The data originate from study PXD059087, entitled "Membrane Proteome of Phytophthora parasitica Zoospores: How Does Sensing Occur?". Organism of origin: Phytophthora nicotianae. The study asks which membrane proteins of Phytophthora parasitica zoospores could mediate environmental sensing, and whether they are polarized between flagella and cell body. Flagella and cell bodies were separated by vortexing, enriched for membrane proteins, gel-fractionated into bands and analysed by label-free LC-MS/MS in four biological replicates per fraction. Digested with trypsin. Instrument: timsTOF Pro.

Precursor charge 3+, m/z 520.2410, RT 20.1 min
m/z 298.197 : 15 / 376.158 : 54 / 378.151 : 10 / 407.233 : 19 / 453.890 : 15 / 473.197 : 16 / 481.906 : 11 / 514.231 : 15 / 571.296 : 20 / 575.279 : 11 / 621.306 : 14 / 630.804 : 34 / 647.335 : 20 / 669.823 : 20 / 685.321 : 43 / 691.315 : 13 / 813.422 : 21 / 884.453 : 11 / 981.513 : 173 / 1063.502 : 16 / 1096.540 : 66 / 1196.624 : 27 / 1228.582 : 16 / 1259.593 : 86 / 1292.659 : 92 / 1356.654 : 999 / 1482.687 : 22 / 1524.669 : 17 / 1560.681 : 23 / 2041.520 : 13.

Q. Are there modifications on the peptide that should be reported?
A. Yes. Modification list: oxidation on M12.

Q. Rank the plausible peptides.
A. DSPYDPAKDYIM(+15.99)K (confidence 99%)

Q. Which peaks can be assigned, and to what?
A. y11 at 1356.654, y8 at 981.513, y11-CH4SO at 1292.659, y10 at 1259.593, y9 at 1096.540, y5 at 685.321, y6 at 813.422, y11-H2O^2 at 669.823, y3 at 407.233, prec-H2O^3 at 514.231, y10-H2O^2 at 621.306, y7 at 884.453

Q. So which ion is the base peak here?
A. m/z 1356.654, ion y11, the last 11 residues (PYDPAKDYIMK), charge 1+.

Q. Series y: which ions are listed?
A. y3, y5, y6, y7, y8, y9, y10 and y11.